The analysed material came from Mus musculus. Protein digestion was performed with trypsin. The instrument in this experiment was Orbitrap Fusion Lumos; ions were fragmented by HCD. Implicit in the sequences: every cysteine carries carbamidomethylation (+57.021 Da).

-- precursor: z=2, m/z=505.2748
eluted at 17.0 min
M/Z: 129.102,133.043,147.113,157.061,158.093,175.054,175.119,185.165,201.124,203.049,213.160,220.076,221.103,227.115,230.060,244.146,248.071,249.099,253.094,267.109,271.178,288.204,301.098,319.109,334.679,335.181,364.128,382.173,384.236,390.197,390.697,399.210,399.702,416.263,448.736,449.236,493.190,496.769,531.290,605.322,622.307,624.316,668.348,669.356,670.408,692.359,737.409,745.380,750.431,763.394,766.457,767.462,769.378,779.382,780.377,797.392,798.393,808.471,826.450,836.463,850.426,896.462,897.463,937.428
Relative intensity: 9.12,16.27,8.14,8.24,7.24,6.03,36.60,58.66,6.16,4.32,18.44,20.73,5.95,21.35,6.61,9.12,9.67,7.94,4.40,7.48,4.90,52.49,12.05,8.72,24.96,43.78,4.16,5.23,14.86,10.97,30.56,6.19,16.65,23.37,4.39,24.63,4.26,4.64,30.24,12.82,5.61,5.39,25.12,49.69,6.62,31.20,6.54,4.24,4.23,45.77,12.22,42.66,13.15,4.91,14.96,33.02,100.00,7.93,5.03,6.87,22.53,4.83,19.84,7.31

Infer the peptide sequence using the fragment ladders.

Converting the precursor at m/z 505.2748 (2+) to neutral mass gives 1008.535 Da.

The y ladder begins at 19.018 (water plus a proton) and is read from the C-terminus:
y1 175.119: +156.101 = R
y2 288.204: +113.085 = L/I
y3 416.263: +128.059 = Q
y4 531.290: +115.027 = D
y5 668.348: +137.058 = H
y6 797.392: +129.044 = E
y7 896.462: +99.070 = V
From the last y ion to the intact peptide (MH+): 113.08 = L/I

The assignment is LVEHDQLR, and calculation gives its mass as 1008.535 Da. Note that the steps do not separate L from I.

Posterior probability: 0.99
Fragment ions: 158.093 -> y1-NH3, 175.119 -> y1, 185.165 -> a2, 213.160 -> b2, 271.178 -> y2-NH3, 288.204 -> y2, 334.679 -> y5++, 390.197 -> y6-H2O++, 416.263 -> y3, 448.736 -> y7++, 531.290 -> y4, 668.348 -> y5, 779.382 -> y6-H2O, 797.392 -> y6, 896.462 -> y7